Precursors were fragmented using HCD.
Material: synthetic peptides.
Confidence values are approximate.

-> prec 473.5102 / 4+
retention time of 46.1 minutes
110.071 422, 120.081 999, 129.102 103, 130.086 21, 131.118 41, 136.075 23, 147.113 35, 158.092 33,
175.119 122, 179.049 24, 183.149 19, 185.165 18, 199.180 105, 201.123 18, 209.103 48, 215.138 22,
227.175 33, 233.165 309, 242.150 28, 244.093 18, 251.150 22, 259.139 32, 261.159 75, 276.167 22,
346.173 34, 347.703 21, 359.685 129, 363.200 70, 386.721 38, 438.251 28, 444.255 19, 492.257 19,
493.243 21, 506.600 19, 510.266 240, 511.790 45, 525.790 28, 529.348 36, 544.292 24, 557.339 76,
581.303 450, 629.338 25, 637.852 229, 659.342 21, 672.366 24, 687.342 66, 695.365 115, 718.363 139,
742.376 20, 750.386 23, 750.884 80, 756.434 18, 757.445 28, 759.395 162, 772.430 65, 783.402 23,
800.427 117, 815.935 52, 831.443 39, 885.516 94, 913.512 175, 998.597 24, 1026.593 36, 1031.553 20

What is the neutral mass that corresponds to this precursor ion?
A neutral mass of 1890.012 Da follows from (m/z − 1.00728) × 4.

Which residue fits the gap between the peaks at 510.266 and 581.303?
The difference is 71.037, which corresponds to alanine (A), residue mass 71.037.

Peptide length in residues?
The peptide is 16 residues long.

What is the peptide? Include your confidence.
FLLQDSRSLLHAFSTR
Posterior probability: 0.99

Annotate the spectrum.
120.081 is immonium F, 581.303 is y5, 110.071 is immonium H, 233.165 is a2, 510.266 is y4, 637.852 is y11++, 759.395 is y13++, 718.363 is y6, 359.685 is y6++, 175.119 is y1, 695.365 is y12++, 199.180 is internal-LL-CO, 750.884 is y13-NH3++, 261.159 is b2, 363.200 is y3, 815.935 is y14++, 209.103 is internal-HA, 831.443 is y7, 346.173 is y3-NH3, 227.175 is internal-LL, 158.092 is y1-NH3, 259.139 is y2-NH3, 242.150 is internal-LQ, 629.338 is y11-NH3++, 544.292 is y14+++, 750.386 is y13-H2O++, 276.167 is y2, 251.150 is internal-LH, 493.243 is y4-NH3, 1031.553 is y9, 506.600 is y13+++, 444.255 is internal-SRSL, 492.257 is y4-H2O, 201.123 is internal-SL, 244.093 is internal-QD

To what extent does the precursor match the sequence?
Computed m/z 473.5101, giving +0.3 ppm error.

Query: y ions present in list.
y1, y2, y3, y4, y5, y6, y7, y9, y11, y12, y13 and y14.